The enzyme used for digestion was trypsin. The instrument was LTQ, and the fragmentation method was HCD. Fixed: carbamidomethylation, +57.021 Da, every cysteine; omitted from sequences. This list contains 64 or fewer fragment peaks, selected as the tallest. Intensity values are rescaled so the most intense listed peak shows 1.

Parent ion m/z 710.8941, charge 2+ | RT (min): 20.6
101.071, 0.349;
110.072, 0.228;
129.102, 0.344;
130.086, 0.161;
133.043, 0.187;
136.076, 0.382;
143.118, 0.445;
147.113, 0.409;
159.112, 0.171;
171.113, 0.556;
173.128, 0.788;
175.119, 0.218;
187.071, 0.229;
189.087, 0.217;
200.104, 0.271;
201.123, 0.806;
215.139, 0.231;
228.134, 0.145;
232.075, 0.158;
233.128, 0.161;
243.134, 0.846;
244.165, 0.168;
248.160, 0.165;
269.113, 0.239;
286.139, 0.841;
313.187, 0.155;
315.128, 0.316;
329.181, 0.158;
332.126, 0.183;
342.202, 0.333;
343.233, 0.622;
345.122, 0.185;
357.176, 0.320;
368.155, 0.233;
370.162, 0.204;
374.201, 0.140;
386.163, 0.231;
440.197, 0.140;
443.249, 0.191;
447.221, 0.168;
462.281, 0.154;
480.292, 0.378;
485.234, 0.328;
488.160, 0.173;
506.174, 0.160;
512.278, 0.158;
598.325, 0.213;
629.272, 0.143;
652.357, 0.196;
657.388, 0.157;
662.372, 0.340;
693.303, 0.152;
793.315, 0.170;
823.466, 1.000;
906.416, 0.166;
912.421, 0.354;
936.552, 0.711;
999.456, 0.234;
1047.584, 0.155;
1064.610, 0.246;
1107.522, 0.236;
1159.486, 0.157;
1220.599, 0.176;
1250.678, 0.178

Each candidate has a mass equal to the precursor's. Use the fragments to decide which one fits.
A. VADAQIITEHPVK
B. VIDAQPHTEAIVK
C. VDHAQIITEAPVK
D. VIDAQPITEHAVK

Answer: A

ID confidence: high, 99%
Peak annotations: 147.113 -> y1, 343.233 -> y3, 480.292 -> y4, 823.466 -> y7, 936.552 -> y8, 1064.610 -> y9, 1250.678 -> y11, 171.113 -> b2, 286.139 -> b3, 357.176 -> b4, 485.234 -> b5, 598.325 -> b6, 129.102 -> y1-H2O, 130.086 -> y1-NH3, 462.281 -> y4-H2O, 1047.584 -> y9-NH3, 652.357 -> y12-H2O++, 143.118 -> a2, 329.181 -> a4, 313.187 -> int. AQI, 315.128 -> int. DAQ, 368.155 -> int. TEH, 386.163 -> int. ADAQ, 101.071 -> immonium Q, 110.072 -> immonium H